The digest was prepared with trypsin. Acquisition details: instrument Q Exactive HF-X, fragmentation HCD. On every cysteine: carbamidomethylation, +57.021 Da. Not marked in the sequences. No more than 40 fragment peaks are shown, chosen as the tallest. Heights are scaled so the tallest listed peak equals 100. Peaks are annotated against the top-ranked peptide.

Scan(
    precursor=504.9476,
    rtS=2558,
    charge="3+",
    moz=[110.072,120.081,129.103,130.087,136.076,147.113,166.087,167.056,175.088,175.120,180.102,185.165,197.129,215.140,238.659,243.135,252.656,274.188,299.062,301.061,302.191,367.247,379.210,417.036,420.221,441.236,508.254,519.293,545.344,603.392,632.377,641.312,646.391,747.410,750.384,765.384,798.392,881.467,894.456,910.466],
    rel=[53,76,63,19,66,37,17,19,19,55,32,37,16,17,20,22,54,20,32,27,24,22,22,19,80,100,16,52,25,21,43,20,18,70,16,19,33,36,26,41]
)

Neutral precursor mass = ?
Multiplying (m/z − 1.00728) by 3 gives a neutral mass of 1511.821 Da.

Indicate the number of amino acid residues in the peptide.
13 residues in total.

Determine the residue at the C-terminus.
That is arginine (R).

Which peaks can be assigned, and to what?
mz,ion
110.072,imm. H
136.076,imm. Y
175.120,y(1)
252.656,b(4)²⁺
302.191,b(5)²⁺
367.247,b(3)
420.221,y(4)
441.236,b(7)²⁺
519.293,y(5)
632.377,y(6)
881.467,b(7)
910.466,y(8)

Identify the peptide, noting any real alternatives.
1. RPLHVYDLVSTGR | 0.99

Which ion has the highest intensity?
The ion at m/z 441.236 is b(7)²⁺, corresponding to the first 7 residues (RPLHVYD), charge 2+.

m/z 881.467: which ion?
The m/z 881.467 peak is b(7), meaning the first 7 residues (RPLHVYD), charge 1+.

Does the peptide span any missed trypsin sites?
None present.

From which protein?
CS domain-containing protein (Esi_0147_0066, D7FKR8), residues 337 to 349.